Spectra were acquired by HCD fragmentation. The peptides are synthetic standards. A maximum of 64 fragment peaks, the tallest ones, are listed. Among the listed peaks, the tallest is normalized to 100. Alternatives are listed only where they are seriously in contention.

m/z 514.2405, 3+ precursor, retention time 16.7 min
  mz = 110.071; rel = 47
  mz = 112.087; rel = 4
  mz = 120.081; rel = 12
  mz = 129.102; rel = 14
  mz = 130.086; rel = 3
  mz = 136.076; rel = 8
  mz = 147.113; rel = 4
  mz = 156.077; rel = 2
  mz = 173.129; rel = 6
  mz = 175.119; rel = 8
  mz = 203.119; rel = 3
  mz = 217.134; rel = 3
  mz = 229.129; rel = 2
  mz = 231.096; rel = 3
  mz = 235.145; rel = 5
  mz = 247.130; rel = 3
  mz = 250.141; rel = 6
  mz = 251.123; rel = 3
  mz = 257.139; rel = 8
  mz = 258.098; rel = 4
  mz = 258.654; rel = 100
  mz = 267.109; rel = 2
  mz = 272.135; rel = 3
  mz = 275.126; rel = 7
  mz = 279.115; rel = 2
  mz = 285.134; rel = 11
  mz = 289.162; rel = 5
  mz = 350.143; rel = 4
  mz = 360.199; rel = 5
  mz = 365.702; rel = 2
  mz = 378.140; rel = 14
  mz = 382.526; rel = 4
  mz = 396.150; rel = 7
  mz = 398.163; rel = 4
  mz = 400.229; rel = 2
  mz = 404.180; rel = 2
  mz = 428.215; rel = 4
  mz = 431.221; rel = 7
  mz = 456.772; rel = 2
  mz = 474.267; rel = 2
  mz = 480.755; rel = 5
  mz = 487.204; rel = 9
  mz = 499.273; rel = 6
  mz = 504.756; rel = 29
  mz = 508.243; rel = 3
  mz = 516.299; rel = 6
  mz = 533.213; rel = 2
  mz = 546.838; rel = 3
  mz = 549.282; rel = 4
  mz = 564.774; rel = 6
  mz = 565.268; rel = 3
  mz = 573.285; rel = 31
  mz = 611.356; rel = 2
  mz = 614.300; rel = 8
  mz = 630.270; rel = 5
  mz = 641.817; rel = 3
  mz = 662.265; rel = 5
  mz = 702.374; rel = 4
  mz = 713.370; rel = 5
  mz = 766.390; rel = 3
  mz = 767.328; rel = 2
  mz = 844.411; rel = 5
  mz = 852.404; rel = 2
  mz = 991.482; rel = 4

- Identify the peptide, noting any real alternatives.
  EEHHFMVDARNR
Reliability: very strong, 99%

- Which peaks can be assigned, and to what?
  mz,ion
110.071,imm H
112.087,imm R-17
120.081,imm F
175.119,y1
231.096,a2
247.130,int HH-28
250.141,y4-17^2
251.123,int FM-28
257.139,int HF-28
258.654,y4^2
267.109,b4^2
272.135,y2-17
275.126,int HH
279.115,int FM
285.134,int HF
289.162,y2
365.702,y6^2
378.140,b3-18
382.526,y9^3
396.150,b3
428.215,y10^3
431.221,y7^2
499.273,y4-17
504.756,y8^2
508.243,p-18^3
516.299,y4
533.213,b4
564.774,y9-17^2
573.285,y9^2
614.300,y5-17
641.817,y10^2
662.265,b5-18
713.370,y6-17
844.411,y7-17
991.482,y8-17